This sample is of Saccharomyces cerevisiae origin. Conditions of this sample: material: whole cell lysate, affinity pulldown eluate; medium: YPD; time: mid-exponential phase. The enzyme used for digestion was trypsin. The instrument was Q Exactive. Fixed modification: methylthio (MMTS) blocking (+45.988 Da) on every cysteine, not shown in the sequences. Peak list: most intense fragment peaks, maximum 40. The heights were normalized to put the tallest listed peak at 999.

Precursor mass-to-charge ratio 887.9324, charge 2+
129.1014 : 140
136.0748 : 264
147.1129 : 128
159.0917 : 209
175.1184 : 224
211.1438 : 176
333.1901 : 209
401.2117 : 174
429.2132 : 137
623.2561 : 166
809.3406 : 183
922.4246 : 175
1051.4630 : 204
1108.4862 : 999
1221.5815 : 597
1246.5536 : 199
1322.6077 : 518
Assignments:
  175.12 y1 +R
  623.26 y5
  809.34 y6 +W
  922.42 y7 +I
  1051.46 y8 +E
  1108.49 y9 +G
  1221.58 y10 +L
  1322.61 y11 +T
  211.14 b2 +LP
  429.21 int. EIW
  159.09 Imm-W
Leading candidate: LPNQTLGEIWALCDR (0.99)
Matched intensity: 76%
Backbone bonds with an ion: 9 of 14
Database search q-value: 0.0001
Protein: EH domain-containing and endocytosis protein 1 (EDE1, P34216)
Residues: 167-181
Species: Saccharomyces cerevisiae
Neutral mass: 1773.850 Da